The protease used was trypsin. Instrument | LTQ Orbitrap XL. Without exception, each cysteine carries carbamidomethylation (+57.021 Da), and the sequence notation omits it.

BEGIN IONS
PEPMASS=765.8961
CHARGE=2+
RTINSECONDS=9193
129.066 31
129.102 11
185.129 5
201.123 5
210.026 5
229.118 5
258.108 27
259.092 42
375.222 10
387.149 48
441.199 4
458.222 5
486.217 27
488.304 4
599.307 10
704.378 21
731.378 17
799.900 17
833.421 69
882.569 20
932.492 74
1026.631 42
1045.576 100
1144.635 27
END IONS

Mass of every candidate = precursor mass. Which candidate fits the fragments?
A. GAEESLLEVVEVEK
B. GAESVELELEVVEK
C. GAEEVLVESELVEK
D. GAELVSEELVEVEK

Best fit: C

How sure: 99%
Assigned peaks: y3 at 375.222; y4 at 488.304; y6 at 704.378; y7 at 833.421; y8 at 932.492; y9 at 1045.576; y10 at 1144.635; b2 at 129.066; b3 at 258.108; b4 at 387.149; b5 at 486.217; b6 at 599.307; y1-H2O at 129.102; a5 at 458.222; int(EV-CO) at 201.123; int(EV) at 229.118; int(EE) at 259.092